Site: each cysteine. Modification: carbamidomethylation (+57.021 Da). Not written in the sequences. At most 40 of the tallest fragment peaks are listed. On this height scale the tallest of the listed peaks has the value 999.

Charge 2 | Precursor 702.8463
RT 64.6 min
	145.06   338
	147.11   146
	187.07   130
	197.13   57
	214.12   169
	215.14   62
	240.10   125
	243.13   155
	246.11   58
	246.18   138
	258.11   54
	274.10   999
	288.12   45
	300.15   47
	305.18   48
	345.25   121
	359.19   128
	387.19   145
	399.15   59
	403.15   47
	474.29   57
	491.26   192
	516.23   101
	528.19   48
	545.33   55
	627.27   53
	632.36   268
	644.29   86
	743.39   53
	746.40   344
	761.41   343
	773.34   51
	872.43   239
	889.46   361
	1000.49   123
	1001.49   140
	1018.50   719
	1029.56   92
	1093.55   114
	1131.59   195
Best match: SGEIEQESAEVVK
Probability: 99%
Modifications: none
Chemical formula: C58H97N15O25
Calculated mass: 1403.6780 Da
Precursor error: +0.0 ppm
Share of listed intensity explained: 83%
Cleavages seen: 11 of 12
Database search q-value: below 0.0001
Source protein: UvrABC system protein B (uvrB, Q6MKS1)
Taxon: Bdellovibrio bacteriovorus
Observed mass: 1403.678 Da
Order not fixed by the main ion series: S1-G2
Ion assignments: b2+ at 145.06, y1+ at 147.11, internal GE at 187.07, internal EI-CO at 215.14, internal EQ-H2O at 240.10, internal EI at 243.13, a3+ at 246.11, y2+ at 246.18, internal EQ at 258.11, b3+ at 274.10, internal ESA at 288.12, internal GEI at 300.15, y3+ at 345.25, a4+ at 359.19, b4+ at 387.19, y4+ at 474.29, b5+ at 516.23, y5+ at 545.33, b6-NH3+ at 627.27, y6+ at 632.36, b6+ at 644.29, y7-H2O+ at 743.39, y7+ at 761.41, b7+ at 773.34, y8-NH3+ at 872.43, y8+ at 889.46, y9-H2O+ at 1000.49, y9-NH3+ at 1001.49, y9+ at 1018.50, y10+ at 1131.59

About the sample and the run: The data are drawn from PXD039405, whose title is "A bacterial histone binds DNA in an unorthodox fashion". Proteins were cut into peptides with trypsin. The fragmentation method was HCD.